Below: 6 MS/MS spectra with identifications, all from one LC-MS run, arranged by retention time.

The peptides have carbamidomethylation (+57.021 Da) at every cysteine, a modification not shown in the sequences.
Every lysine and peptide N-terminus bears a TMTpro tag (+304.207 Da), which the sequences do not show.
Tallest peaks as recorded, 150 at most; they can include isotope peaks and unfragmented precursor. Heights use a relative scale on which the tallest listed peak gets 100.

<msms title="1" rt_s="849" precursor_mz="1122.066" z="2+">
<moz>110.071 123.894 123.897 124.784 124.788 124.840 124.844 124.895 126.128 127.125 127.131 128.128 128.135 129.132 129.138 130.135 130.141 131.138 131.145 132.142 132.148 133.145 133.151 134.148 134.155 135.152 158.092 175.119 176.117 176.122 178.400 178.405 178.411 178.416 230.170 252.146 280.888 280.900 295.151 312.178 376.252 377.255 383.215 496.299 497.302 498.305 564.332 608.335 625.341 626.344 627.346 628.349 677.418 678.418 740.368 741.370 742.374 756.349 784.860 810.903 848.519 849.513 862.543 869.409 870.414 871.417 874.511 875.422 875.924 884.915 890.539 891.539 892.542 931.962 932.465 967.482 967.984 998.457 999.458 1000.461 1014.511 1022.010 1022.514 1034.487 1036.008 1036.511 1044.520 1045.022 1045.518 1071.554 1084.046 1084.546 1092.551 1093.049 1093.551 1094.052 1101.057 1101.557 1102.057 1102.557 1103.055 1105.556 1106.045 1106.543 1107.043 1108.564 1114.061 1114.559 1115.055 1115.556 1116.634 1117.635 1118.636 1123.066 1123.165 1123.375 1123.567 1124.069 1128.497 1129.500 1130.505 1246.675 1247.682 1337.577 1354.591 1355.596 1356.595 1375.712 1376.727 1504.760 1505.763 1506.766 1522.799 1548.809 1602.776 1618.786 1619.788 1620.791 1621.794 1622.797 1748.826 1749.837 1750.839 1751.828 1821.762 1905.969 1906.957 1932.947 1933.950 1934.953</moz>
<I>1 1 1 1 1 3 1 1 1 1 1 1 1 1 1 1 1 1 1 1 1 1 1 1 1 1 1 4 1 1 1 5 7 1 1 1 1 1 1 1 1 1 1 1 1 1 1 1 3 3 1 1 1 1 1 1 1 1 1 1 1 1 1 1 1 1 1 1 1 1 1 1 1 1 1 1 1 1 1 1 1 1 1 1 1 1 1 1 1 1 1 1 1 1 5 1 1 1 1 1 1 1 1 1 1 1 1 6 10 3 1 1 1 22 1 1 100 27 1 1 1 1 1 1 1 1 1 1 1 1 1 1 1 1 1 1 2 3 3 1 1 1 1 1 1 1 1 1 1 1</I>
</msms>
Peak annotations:
* 175.119 = y1 +R
* 312.178 = y2 +H
* 383.215 = y3 +A
* 496.299 = y4 +L
* 625.341 = y5 +E
* 740.368 = y6 +D
* 869.409 = y7 +E
* 998.457 = y8 +E
* 376.252 = b1 +A
* 564.332 = b3 +TS
* 677.418 = b4 +L
* 890.539 = b6 +GR
* 1116.634 = b8 +PE
* 1618.786 = b12
* 158.092 = y1-NH3
* 295.151 = y2-NH3
* 1748.826 = y15-H2O
* 862.543 = a6
* 110.071 = immonium H
* 126.128 = reporter
* 127.125 = reporter
* 127.131 = reporter
* 128.128 = reporter
* 128.135 = reporter
* 129.132 = reporter
* 129.138 = reporter
* 130.135 = reporter
* 130.141 = reporter
* 131.138 = reporter
* 131.145 = reporter
* 132.142 = reporter
* 132.148 = reporter
* 133.145 = reporter
* 133.151 = reporter
* 134.148 = reporter
* 134.155 = reporter
* 135.152 = reporter
* 176.122 = y1 isotope
* 377.255 = b1 isotope
* 497.302 = y4 isotope
* 498.305 = y4 2nd isotope
* 678.418 = b4 isotope
* 741.370 = y6 isotope
* 742.374 = y6 2nd isotope
* 1749.837 = y15-H2O isotope
* 1750.839 = y15-H2O 2nd isotope
* 1751.828 = y15-H2O 3rd isotope
Suggested sequence: ATSLGRPEEEEDELAHR (prob. 99%)
Modifications: only the fixed ones
Molecular formula: C87[13C]7H152N26[15N]2O35
Bond coverage: 13 of 16
Organism: Homo sapiens

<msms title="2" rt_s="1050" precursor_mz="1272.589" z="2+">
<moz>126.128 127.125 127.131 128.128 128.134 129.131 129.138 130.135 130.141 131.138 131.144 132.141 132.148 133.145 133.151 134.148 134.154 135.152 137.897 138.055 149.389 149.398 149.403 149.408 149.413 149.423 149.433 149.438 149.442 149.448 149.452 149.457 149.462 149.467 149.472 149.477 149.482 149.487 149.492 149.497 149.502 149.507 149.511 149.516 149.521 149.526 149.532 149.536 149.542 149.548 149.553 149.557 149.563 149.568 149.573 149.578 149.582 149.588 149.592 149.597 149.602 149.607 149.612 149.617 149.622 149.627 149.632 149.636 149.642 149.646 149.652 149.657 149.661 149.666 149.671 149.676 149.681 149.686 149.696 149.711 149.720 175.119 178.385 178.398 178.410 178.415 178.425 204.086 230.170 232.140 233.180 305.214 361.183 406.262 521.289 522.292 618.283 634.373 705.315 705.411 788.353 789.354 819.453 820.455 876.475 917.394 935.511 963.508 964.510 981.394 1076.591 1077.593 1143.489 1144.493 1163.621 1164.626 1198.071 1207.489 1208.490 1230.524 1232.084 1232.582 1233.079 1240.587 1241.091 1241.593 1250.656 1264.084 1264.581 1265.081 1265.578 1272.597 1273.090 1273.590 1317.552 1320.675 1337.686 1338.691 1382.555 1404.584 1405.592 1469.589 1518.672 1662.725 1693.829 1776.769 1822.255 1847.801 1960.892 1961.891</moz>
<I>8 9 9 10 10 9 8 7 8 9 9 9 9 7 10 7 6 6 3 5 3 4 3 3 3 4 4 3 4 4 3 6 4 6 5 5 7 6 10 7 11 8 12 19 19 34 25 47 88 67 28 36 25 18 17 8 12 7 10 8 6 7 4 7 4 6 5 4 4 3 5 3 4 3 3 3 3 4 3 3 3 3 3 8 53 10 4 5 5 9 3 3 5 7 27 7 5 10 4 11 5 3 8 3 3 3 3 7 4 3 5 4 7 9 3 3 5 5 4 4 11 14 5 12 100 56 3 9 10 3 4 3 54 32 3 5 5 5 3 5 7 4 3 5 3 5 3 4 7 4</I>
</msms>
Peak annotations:
* 175.119 = y1 +R
* 232.140 = y2 +G
* 361.183 = y3 +E
* 618.283 = y6 +GAE
* 705.315 = y7 +S
* 981.394 = y9 +EM(ox)
* 1207.489 = y11 +PE
* 406.262 = b1 +T
* 521.289 = b2 +D
* 634.373 = b3 +L
* 705.411 = b4 +A
* 819.453 = b5 +N
* 876.475 = b6 +G
* 963.508 = b7 +S
* 1076.591 = b8 +L
* 1163.621 = b9 +S
* 1250.656 = b10 +S
* 1337.686 = b11 +S
* 788.353 = y8-CH4SO
* 917.394 = y9-CH4SO
* 1143.489 = y11-CH4SO
* 1230.524 = y12-CH4SO
* 1317.552 = y13-CH4SO
* 1404.584 = y14-CH4SO
* 935.511 = a7
* 1240.587 = parent-CH4SO 2+
* 1264.084 = parent-NH3 2+
* 305.214 = whole tag
* 126.128 = reporter
* 127.125 = reporter
* 127.131 = reporter
* 128.128 = reporter
* 128.134 = reporter
* 129.131 = reporter
* 129.138 = reporter
* 130.135 = reporter
* 130.141 = reporter
* 131.138 = reporter
* 131.144 = reporter
* 132.141 = reporter
* 132.148 = reporter
* 133.145 = reporter
* 133.151 = reporter
* 134.148 = reporter
* 134.154 = reporter
* 135.152 = reporter
* 522.292 = b2 isotope
* 789.354 = y8-CH4SO isotope
* 820.455 = b5 isotope
* 964.510 = b7 isotope
* 1077.593 = b8 isotope
* 1144.493 = y11-CH4SO isotope
* 1164.626 = b9 isotope
* 1208.490 = y11 isotope
* 1264.581 = parent-NH3 2+ isotope
* 1265.081 = parent-NH3 2+ 2nd isotope
* 1265.578 = parent-NH3 2+ 3rd isotope
* 1338.691 = b11 isotope
* 1405.592 = y14-CH4SO isotope
Suggested sequence: TDLANGSLSSSPEEM(ox)SGAEEGR (prob. 90%)
Modifications: oxidation on M15
Molecular formula: C95[13C]7H167N27[15N]2O44S
Bond coverage: 17 of 21
Organism: Homo sapiens

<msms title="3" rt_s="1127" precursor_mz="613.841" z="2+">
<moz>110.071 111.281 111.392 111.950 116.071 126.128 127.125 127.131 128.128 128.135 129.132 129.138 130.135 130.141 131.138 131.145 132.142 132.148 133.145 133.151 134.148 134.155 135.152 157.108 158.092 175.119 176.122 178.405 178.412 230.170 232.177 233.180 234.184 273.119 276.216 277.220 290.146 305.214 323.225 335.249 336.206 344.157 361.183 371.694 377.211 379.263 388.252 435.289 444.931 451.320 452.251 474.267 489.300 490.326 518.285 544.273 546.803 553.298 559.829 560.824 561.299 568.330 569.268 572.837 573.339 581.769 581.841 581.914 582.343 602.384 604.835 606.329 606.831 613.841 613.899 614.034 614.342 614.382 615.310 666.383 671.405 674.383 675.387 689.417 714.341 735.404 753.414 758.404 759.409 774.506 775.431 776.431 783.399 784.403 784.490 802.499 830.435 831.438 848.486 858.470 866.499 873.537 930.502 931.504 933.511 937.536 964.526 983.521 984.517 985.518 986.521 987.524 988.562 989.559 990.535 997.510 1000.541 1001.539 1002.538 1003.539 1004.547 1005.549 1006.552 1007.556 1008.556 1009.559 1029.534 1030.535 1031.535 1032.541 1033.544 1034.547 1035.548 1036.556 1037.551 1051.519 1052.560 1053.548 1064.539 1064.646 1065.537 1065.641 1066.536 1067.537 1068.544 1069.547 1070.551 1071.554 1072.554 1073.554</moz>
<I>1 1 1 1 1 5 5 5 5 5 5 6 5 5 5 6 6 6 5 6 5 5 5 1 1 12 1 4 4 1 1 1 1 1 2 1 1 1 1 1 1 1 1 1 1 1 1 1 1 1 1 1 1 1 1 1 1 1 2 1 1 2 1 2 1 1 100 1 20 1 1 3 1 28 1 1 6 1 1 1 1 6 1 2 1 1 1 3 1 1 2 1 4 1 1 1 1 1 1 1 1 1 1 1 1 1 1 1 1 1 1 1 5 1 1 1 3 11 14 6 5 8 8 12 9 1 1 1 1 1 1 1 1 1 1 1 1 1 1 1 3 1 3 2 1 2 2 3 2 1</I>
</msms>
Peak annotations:
* 175.119 = y1 +R
* 290.146 = y2 +D
* 361.183 = y3 +A
* 474.267 = y4 +L
* 561.299 = y5 +S
* 674.383 = y6 +L
* 775.431 = y7 +T
* 452.251 = b1 +M(ox)
* 553.298 = b2 +T
* 666.383 = b3 +L
* 753.414 = b4 +S
* 866.499 = b5 +L
* 937.536 = b6 +A
* 1052.560 = b7 +D
* 157.108 = y1-H2O
* 158.092 = y1-NH3
* 273.119 = y2-NH3
* 344.157 = y3-NH3
* 544.273 = y5-NH3
* 758.404 = y7-NH3
* 489.300 = b2-CH4SO
* 602.384 = b3-CH4SO
* 689.417 = b4-CH4SO
* 735.404 = b4-H2O
* 802.499 = b5-CH4SO
* 848.486 = b5-H2O
* 873.537 = b6-CH4SO
* 988.562 = b7-CH4SO
* 1034.547 = b7-H2O
* 581.841 = parent-CH4SO 2+
* 604.835 = parent-H2O 2+
* 613.841 = parent 2+
* 305.214 = whole tag
* 126.128 = reporter
* 127.125 = reporter
* 127.131 = reporter
* 128.128 = reporter
* 128.135 = reporter
* 129.132 = reporter
* 129.138 = reporter
* 130.135 = reporter
* 130.141 = reporter
* 131.138 = reporter
* 131.145 = reporter
* 132.142 = reporter
* 132.148 = reporter
* 133.145 = reporter
* 133.151 = reporter
* 134.148 = reporter
* 134.155 = reporter
* 135.152 = reporter
* 176.122 = y1 isotope
* 582.343 = parent-CH4SO 2+ isotope
* 614.342 = parent 2+ isotope
* 675.387 = y6 isotope
* 759.409 = y7-NH3 isotope
* 776.431 = y7 isotope
* 989.559 = b7-CH4SO isotope
* 1035.548 = b7-H2O isotope
* 1036.556 = b7-H2O 2nd isotope
* 1037.551 = b7-H2O 3rd isotope
Suggested sequence: M(ox)TLSLADR (prob. 90%)
Modifications: oxidation on M1
Molecular formula: C45[13C]7H92N12[15N]2O17S
Bond coverage: 7 of 7
Organism: Homo sapiens

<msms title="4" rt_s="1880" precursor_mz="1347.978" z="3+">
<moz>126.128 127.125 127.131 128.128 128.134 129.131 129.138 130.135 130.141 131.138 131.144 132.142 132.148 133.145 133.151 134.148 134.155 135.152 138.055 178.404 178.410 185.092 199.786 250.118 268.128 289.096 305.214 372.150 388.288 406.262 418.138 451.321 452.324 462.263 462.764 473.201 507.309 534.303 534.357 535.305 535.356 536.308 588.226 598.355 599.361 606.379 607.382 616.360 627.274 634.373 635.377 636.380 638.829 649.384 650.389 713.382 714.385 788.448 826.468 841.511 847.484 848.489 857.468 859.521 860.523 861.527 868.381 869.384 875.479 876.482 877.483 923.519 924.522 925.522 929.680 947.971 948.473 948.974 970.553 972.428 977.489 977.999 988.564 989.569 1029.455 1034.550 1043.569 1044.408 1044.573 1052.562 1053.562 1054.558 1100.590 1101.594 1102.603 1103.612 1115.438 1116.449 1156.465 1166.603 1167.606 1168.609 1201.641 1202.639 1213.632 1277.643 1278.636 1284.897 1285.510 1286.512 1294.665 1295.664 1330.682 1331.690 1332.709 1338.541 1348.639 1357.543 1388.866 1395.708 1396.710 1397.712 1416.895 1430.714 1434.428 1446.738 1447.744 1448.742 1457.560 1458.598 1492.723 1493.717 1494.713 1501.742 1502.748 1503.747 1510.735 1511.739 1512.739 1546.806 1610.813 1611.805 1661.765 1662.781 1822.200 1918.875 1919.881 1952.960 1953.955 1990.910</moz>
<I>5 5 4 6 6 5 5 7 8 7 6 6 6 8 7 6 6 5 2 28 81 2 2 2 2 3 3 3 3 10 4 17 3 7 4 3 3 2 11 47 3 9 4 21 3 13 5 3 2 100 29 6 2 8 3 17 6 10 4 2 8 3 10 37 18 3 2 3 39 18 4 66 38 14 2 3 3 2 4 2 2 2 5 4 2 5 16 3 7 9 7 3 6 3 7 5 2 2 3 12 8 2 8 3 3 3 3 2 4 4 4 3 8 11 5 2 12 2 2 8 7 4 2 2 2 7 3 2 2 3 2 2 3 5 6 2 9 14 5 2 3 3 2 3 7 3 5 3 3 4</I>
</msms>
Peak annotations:
* 451.321 = y1 +K
* 598.355 = y2 +M(ox)
* 713.382 = y3 +D
* 826.468 = y4 +L
* 923.519 = y5 +P
* 462.263 = y5 2+
* 1052.562 = y6 +E
* 1166.603 = y7 +N
* 1294.665 = y8 +Q
* 1395.708 = y9 +T
* 1510.735 = y10 +D
* 947.971 = y14 2+
* 406.262 = b1 +T
* 535.305 = b2 +E
* 634.373 = b3 +V
* 788.448 = b5 +PG
* 875.479 = b6 +S
* 1043.569 = b8 +PA
* 1100.590 = b9 +G
* 1201.641 = b10 +T
* 1330.682 = b11 +E
* 1501.742 = b13 +GN
* 1661.765 = b14 +C
* 1918.875 = b16 +QE
* 534.357 = y2-CH4SO
* 649.384 = y3-CH4SO
* 859.521 = y5-CH4SO
* 988.564 = y6-CH4SO
* 1034.550 = y6-H2O
* 1102.603 = y7-CH4SO
* 1277.643 = y8-NH3
* 638.829 = y8-H2O 2+
* 1446.738 = y10-CH4SO
* 1492.723 = y10-H2O
* 1493.717 = y10-NH3
* 616.360 = b3-H2O
* 857.468 = b6-H2O
* 507.309 = a2
* 606.379 = a3
* 847.484 = a6
* 185.092 = int(SP)
* 289.096 = int(CQ)
* 372.150 = int(QNE)
* 418.138 = int(CQE)
* 473.201 = int(TQNE)
* 305.214 = whole tag
* 126.128 = reporter
* 127.125 = reporter
* 127.131 = reporter
* 128.128 = reporter
* 128.134 = reporter
* 129.131 = reporter
* 129.138 = reporter
* 130.135 = reporter
* 130.141 = reporter
* 131.138 = reporter
* 131.144 = reporter
* 132.142 = reporter
* 132.148 = reporter
* 133.145 = reporter
* 133.151 = reporter
* 134.148 = reporter
* 134.155 = reporter
* 135.152 = reporter
* 452.324 = y1 isotope
* 462.764 = y5 2+ isotope
* 535.356 = y2-CH4SO isotope
* 536.308 = b2 isotope
* 599.361 = y2 isotope
* 607.382 = a3 isotope
* 635.377 = b3 isotope
* 636.380 = b3 2nd isotope
* 650.389 = y3-CH4SO isotope
* 714.385 = y3 isotope
* 848.489 = a6 isotope
* 860.523 = y5-CH4SO isotope
* 861.527 = y5-CH4SO 2nd isotope
* 876.482 = b6 isotope
* 877.483 = b6 2nd isotope
* 924.522 = y5 isotope
* 925.522 = y5 2nd isotope
* 948.473 = y14 2+ isotope
* 948.974 = y14 2+ 2nd isotope
* 989.569 = y6-CH4SO isotope
* 1044.573 = b8 isotope
* 1053.562 = y6 isotope
* 1054.558 = y6 2nd isotope
* 1101.594 = b9 isotope
* 1103.612 = y7-CH4SO isotope
* 1167.606 = y7 isotope
* 1168.609 = y7 2nd isotope
* 1202.639 = b10 isotope
* 1278.636 = y8-NH3 isotope
* 1295.664 = y8 isotope
* 1331.690 = b11 isotope
* 1396.710 = y9 isotope
* 1397.712 = y9 2nd isotope
* 1447.744 = y10-CH4SO isotope
* 1448.742 = y10-CH4SO 2nd isotope
* 1494.713 = y10-NH3 isotope
* 1502.748 = b13 isotope
* 1503.747 = b13 2nd isotope
* 1511.739 = y10 isotope
* 1512.739 = y10 2nd isotope
* 1662.781 = b14 isotope
* 1919.881 = b16 isotope
Suggested sequence: TEVPGSPAGTEGNCQEATGPSTVDTQNEPLDM(ox)K (prob. 99%)
Modifications: oxidation on M32
Molecular formula: C154[13C]14H271N41[15N]4O65S2
Bond coverage: 23 of 32
Organism: Homo sapiens

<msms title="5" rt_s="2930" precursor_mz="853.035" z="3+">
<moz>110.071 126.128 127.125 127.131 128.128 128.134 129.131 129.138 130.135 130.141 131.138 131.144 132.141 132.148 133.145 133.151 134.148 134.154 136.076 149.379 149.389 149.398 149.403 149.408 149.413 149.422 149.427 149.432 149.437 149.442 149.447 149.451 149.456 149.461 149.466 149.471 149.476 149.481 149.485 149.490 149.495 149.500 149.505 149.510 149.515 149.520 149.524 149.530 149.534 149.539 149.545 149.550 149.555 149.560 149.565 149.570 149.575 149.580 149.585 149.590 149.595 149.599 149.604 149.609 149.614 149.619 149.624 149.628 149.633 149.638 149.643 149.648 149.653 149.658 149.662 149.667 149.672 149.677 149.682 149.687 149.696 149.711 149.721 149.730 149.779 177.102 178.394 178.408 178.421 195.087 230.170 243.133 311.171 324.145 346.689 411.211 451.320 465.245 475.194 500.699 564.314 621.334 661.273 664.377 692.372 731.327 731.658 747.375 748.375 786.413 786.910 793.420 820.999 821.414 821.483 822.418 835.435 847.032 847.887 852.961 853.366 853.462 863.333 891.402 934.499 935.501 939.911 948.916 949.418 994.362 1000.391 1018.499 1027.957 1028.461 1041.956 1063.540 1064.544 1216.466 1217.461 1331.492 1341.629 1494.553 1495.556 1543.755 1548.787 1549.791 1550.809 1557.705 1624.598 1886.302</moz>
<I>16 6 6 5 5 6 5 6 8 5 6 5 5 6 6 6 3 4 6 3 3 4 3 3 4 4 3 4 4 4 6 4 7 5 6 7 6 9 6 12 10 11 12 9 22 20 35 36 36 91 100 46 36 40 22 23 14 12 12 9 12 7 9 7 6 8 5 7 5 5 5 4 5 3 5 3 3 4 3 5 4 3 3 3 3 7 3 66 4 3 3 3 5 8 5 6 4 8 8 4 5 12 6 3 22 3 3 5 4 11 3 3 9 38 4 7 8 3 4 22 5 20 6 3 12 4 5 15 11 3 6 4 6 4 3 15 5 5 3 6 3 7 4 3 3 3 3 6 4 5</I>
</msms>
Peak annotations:
* 475.194 = y4
* 661.273 = y5 +W
* 863.333 = y7 +SD
* 1000.391 = y8 +H
* 500.699 = y8 2+
* 1216.466 = y10 +SE
* 1331.492 = y11 +D
* 1494.553 = y12 +Y
* 465.245 = b1 +C
* 564.314 = b2 +V
* 621.334 = b3 +G
* 692.372 = b4 +A
* 821.414 = b5 +E
* 934.499 = b6 +L
* 1063.540 = b7 +E
* 1341.629 = b9 +YD
* 1557.705 = b11 +SE
* 847.887 = b12 2+ +H
* 891.402 = b13 2+ +S
* 948.916 = b14 2+ +D
* 1041.956 = b15 2+ +W
* 939.911 = b14-H2O 2+
* 664.377 = a4
* 793.420 = a5
* 847.032 = parent-H2O 3+
* 110.071 = immonium H
* 136.076 = immonium Y
* 126.128 = reporter
* 127.125 = reporter
* 127.131 = reporter
* 128.128 = reporter
* 128.134 = reporter
* 129.131 = reporter
* 129.138 = reporter
* 130.135 = reporter
* 130.141 = reporter
* 131.138 = reporter
* 131.144 = reporter
* 132.141 = reporter
* 132.148 = reporter
* 133.145 = reporter
* 133.151 = reporter
* 134.148 = reporter
* 134.154 = reporter
* 822.418 = b5 isotope
* 935.501 = b6 isotope
* 949.418 = b14 2+ isotope
* 1064.544 = b7 isotope
* 1217.461 = y10 isotope
* 1495.556 = y12 isotope
Suggested sequence: CVGAELEYDSEHSDWHGFD (prob. 99%)
Modifications: only the fixed ones
Molecular formula: C105[13C]7H154N26[15N]2O39S
Bond coverage: 14 of 18
Organism: Homo sapiens

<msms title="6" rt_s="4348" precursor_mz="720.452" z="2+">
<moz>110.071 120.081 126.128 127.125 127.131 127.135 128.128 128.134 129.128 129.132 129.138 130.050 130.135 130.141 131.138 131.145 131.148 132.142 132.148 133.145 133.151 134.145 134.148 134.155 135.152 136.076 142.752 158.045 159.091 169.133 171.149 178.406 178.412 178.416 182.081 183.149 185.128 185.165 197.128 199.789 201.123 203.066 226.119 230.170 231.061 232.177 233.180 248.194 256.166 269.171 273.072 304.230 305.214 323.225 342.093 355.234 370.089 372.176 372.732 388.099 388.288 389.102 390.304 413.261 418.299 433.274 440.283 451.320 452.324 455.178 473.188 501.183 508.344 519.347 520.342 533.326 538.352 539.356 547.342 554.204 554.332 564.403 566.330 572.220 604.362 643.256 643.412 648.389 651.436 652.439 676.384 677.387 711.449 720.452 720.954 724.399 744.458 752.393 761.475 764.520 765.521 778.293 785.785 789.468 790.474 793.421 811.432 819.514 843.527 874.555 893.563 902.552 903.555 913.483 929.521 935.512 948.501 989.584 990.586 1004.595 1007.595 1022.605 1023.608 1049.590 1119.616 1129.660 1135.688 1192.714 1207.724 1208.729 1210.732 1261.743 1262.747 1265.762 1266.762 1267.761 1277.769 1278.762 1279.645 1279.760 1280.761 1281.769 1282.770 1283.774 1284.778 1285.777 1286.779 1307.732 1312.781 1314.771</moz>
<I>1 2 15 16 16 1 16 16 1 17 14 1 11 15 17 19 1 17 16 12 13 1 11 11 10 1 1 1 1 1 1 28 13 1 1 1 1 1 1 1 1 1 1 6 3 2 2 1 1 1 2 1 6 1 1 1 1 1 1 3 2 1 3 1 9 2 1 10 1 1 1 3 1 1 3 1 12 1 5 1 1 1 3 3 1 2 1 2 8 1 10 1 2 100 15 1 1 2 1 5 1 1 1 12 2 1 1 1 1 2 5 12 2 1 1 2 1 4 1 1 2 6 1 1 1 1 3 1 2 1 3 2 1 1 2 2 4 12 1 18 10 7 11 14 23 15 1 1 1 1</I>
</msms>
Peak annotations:
* 451.320 = y1 +K
* 538.352 = y2 +S
* 651.436 = y3 +L
* 764.520 = y4 +L
* 893.563 = y5 +E
* 1022.605 = y6 +E
* 418.299 = b1 +L
* 547.342 = b2 +E
* 676.384 = b3 +E
* 789.468 = b4 +L
* 902.552 = b5 +L
* 989.584 = b6 +S
* 520.342 = y2-H2O
* 1004.595 = y6-H2O
* 390.304 = a1
* 519.347 = a2
* 648.389 = a3
* 761.475 = a4
* 874.555 = a5
* 711.449 = parent-H2O 2+
* 720.452 = parent 2+
* 372.176 = int(EEL)
* 305.214 = whole tag
* 126.128 = reporter
* 127.125 = reporter
* 127.131 = reporter
* 127.135 = reporter
* 128.128 = reporter
* 128.134 = reporter
* 129.128 = reporter
* 129.132 = reporter
* 129.138 = reporter
* 130.135 = reporter
* 130.141 = reporter
* 131.138 = reporter
* 131.145 = reporter
* 131.148 = reporter
* 132.142 = reporter
* 132.148 = reporter
* 133.145 = reporter
* 133.151 = reporter
* 134.145 = reporter
* 134.148 = reporter
* 134.155 = reporter
* 135.152 = reporter
* 452.324 = y1 isotope
* 539.356 = y2 isotope
* 652.439 = y3 isotope
* 677.387 = b3 isotope
* 720.954 = parent 2+ isotope
* 765.521 = y4 isotope
* 790.474 = b4 isotope
* 903.555 = b5 isotope
* 990.586 = b6 isotope
* 1023.608 = y6 isotope
Suggested sequence: LEELLSK (prob. 99%)
Modifications: only the fixed ones
Molecular formula: C53[13C]14H116N10[15N]4O19
Bond coverage: 6 of 6

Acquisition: Species: Homo sapiens. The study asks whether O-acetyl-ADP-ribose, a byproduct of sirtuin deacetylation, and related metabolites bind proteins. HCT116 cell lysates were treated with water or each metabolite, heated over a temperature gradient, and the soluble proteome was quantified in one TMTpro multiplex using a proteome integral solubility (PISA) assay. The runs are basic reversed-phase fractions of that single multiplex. Sample details: strain: HCT116; material: cell lysate; extract: soluble fraction after 48-58 °C heat gradient; multiplexed treatments: water control, O-acetyl-ADP-ribose, ADP-ribose, nicotinamide, NAD, AMP (1 mM each). The proteins had been digested by trypsin. The measurements used Orbitrap Fusion Lumos as the mass spectrometer and HCD for fragmentation.